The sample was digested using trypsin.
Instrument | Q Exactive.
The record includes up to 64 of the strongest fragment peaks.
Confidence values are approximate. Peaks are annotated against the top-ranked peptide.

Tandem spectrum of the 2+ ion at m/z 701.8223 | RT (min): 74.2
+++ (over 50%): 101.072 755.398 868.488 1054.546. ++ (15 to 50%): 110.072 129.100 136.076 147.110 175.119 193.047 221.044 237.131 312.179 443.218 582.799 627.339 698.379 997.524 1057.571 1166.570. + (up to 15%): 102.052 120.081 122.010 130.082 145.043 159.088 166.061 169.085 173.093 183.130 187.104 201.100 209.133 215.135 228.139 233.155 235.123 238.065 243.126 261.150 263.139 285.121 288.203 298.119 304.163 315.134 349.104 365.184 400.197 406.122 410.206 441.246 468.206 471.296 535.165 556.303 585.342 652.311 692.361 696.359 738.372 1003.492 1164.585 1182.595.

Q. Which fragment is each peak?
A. 101.072: imm Q, 110.072: imm H, 122.010: a1, 175.119: y1, 193.047: a2, 221.044: b2, 312.179: y2, 349.104: b3, 406.122: b4, 443.218: y3, 535.165: b5, 556.303: y4, 582.799: y11-H2O²⁺, 627.339: y5, 698.379: y6, 738.372: y7-NH3, 755.398: y7, 868.488: y8, 997.524: y9, 1054.546: y10, 1164.585: y11-H2O, 1182.595: y11

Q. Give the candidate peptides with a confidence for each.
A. C[Methylthio]AQGELGAALMHR
Confidence in the match: 99%

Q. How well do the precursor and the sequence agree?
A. Referenced to the computed m/z of 701.8230, the error is -1.1 ppm.

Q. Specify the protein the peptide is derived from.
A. Gamma-interferon-inducible lysosomal thiol reductase (IFI30, A0A8V1AG08), residues 333 to 345; it is shared, with other genes numbering 1.